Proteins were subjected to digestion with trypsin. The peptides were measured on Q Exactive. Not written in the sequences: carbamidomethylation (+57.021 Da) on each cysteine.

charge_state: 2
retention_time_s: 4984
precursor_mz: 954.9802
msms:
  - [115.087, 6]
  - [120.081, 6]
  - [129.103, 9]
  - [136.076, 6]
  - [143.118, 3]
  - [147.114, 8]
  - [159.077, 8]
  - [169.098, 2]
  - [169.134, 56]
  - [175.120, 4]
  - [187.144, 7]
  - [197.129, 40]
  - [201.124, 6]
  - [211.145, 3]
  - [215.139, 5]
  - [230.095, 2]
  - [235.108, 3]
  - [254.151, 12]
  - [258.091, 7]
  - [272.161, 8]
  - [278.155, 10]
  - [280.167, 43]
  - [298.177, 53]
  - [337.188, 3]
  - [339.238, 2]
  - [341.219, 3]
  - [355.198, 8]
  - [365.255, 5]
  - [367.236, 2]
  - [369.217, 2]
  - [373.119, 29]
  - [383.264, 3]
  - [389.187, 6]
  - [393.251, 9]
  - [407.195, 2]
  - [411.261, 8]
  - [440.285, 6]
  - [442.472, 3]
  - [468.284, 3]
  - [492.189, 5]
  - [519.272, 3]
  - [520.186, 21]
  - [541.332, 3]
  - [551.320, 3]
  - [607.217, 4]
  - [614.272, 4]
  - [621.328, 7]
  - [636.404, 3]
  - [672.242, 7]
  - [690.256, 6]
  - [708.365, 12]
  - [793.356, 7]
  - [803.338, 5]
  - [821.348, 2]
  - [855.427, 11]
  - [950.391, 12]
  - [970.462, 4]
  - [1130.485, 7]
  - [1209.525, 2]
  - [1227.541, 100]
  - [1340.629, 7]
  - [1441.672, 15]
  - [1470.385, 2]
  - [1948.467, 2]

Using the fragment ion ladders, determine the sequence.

The neutral mass calculated from the precursor m/z 954.9802 and charge 2+ is 1907.946 Da.

y ladder, read from the C-terminal end, beginning with water plus a proton (19.018):
y1 147.114: +128.096 = K
y2 278.155: +131.041 = M
y3 407.195: +129.040 = E
y5 621.328: +214.133 = tentatively L/I + T, order unknown
y6 708.365: +87.037 = S
y7 855.427: +147.062 = F
y8 970.462: +115.035 = D
y9 1130.485: +160.023 = C(+57.02)
y10 1227.541: +97.056 = P
y11 1340.629: +113.088 = L/I
y12 1441.672: +101.043 = T
Mass difference, last y ion to MH+: 467.28 = an unassigned stretch

For the b series, read from the N-terminus and start from a proton (1.007):
b2 159.077: +158.070 = tentatively A + S, or G + T, order unknown
b3 272.161: +113.084 = L/I
b4 369.217: +97.056 = P
b5 468.284: +99.067 = V

These steps get as far as <gap 158.070>LPVTLPCDFS<gap 214.133>EMK, leaving the gaps open. Leu and Ile weigh the same, so both are written L.

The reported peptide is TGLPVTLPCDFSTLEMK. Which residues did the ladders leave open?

TG weighs 158.069, for the gap of 158.070.
TL weighs 214.132, for the gap of 214.133.
Calculated mass 1907.937 Da; observed 1907.946 Da.

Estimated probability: 0.99
Assignments:
- y10, 1227.541
- PVT internal, 298.177
- PVT-H2O internal, 280.167
- PCD internal, 373.119
- PCDF internal, 520.186
- y12, 1441.672
- b3-H2O, 254.151
- y6, 708.365
- y7, 855.427
- y2, 278.155
- y1-H2O, 129.103
- b2, 159.077
- b3, 272.161
- LPVT internal, 411.261
- y1, 147.114
- y11, 1340.629
- y5, 621.328
- y9, 1130.485
- y3-H2O, 389.187
- Imm-F, 120.081
- a5, 440.285
- y8, 970.462
- y10++, 614.272
- PCDFS internal, 607.217
- a4, 341.219
- b5, 468.284
- b6-H2O, 551.320
- b4, 369.217
- y10-H2O, 1209.525
- GLPV internal, 367.236
- y3, 407.195